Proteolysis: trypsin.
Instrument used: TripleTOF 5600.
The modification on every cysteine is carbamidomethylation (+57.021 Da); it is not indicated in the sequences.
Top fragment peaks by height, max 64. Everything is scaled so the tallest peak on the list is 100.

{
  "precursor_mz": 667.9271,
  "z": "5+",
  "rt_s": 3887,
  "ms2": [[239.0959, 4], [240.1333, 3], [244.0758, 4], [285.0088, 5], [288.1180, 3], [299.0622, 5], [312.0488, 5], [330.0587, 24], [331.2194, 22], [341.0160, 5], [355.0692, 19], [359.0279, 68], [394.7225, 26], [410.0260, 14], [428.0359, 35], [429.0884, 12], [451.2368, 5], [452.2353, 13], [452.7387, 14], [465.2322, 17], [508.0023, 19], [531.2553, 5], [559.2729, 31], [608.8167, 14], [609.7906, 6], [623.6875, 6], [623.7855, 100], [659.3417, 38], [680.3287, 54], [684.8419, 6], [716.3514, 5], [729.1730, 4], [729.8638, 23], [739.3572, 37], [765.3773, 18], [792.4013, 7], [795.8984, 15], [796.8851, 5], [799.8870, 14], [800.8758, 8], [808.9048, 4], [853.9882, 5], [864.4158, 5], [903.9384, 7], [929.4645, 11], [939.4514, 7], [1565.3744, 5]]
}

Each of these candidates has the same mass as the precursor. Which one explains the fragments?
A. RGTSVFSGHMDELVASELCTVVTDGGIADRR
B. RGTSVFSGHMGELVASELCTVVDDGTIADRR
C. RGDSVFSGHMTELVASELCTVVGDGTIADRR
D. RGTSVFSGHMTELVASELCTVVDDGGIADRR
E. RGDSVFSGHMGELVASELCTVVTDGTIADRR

The answer is B. Looking at matched b and y ions, we get 4 for A, 17 for B, 3 for C, 5 for D and 3 for E.

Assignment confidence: 0.99
Peak annotations: int ASE (288.1180); y2 (331.2194); y7 2+ (394.7225); y8 2+ (452.2353); y8 2+ isotope (452.7387); b9 2+ (465.2322); y11 2+ (608.8167); b12 2+ (623.7855); y12 2+ (659.3417); b13 2+ (680.3287); b14 2+ (729.8638); y13 2+ (739.3572); b15 2+ (765.3773); b8 (792.4013); y14 2+ (795.8984); b16-H2O 2+ (799.8870); b16 2+ (808.9048); b17-H2O 2+ (864.4158); y16 2+ (903.9384); b9 (929.4645); y17 2+ (939.4514)